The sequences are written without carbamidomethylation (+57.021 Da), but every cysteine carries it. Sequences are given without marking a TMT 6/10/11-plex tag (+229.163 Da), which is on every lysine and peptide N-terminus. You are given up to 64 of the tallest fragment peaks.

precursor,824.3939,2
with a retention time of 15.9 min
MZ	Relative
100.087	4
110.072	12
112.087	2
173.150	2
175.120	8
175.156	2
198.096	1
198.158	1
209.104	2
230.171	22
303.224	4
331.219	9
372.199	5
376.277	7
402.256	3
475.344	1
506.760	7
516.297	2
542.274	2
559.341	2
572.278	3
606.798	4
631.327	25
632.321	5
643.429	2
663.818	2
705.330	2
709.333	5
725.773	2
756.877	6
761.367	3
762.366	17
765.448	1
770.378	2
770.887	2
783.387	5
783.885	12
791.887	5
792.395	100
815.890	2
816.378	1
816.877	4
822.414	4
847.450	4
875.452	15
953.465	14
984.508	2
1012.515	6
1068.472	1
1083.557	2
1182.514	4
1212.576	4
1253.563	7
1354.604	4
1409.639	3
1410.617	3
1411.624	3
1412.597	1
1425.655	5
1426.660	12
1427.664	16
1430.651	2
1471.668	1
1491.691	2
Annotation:
y1 175.120
b1 331.219
b2 402.256
b3 516.297
b4 631.327
b5 762.366
b6 875.452
b7 1012.515
b7(2+) 506.760
b8 1083.557
b8(2+) 542.274
b9 1212.576
b9(2+) 606.798
b10(2+) 663.818
y3-64 372.199
y5-64 572.278
y8-64 953.465
a1 303.224
precursor-64(2+) 792.395
precursor-17(2+) 815.890
imm. H 110.072
imm. R-17 112.087
cleaved tag 230.171
Shortlist:
  TANDMIHAENM[Oxidation]R	secure, 99%
PTMs: oxidation on M11
Formula: C63[13C]4H111N20[15N]O23S2
Monoisotopic mass: 1646.7708 Da
Bond coverage: 11 of 11
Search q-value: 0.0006
Protein match: Moesin (MSN, P26038)
Precursor neutral mass: 1646.773 Da
Residues whose order the peaks leave open: none

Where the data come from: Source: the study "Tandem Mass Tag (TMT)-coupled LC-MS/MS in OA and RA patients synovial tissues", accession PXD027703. Species of origin: Homo sapiens. The sample: run type: fraction series; material: synovial tissue; mixed groups: rheumatoid arthritis pools and osteoarthritis pools; extract: high pH reversed-phase peptide fraction. The enzyme used for digestion was trypsin. Spectra were acquired by HCD fragmentation; the instrument was Q Exactive.